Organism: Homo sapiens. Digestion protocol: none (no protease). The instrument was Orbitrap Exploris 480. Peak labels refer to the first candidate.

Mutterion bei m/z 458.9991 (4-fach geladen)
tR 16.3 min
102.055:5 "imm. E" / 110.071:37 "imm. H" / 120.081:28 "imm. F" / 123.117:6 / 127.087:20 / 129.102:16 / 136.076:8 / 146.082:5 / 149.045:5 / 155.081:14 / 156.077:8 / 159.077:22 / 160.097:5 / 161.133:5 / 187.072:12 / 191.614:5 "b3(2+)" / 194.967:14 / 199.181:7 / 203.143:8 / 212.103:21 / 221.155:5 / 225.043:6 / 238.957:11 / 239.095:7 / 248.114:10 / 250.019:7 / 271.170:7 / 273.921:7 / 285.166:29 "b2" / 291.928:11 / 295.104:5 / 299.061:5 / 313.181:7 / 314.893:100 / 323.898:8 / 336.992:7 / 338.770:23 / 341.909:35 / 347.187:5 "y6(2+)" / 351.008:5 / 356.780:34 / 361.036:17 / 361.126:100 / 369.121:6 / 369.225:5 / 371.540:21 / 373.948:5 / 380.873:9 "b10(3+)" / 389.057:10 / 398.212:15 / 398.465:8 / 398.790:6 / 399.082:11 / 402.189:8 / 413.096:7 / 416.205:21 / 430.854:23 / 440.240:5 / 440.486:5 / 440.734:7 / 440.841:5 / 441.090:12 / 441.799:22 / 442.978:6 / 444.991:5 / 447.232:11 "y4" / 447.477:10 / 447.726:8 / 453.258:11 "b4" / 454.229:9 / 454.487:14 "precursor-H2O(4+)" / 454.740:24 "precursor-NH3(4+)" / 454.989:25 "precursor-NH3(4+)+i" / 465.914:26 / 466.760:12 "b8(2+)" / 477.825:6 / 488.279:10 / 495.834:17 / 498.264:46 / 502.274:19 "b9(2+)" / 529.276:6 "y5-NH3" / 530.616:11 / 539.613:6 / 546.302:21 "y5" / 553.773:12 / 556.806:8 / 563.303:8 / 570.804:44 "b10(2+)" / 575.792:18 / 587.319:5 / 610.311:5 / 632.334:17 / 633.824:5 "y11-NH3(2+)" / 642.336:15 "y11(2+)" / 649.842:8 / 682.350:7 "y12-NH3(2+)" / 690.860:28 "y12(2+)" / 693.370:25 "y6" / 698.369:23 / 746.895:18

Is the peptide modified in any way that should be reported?
The answer is no.

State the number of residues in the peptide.
16 residues in total.

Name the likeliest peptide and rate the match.
RQPAPPREAHFVRTNG (very high)

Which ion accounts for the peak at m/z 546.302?
For m/z 546.302, the assignment is y5: the last 5 residues (VRTNG), charge 1+.

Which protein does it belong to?
Large ribosomal subunit protein eL21 (RPL21, P46778), residues 130 to 145.

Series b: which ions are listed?
b2, b3, b4, b8, b9 and b10.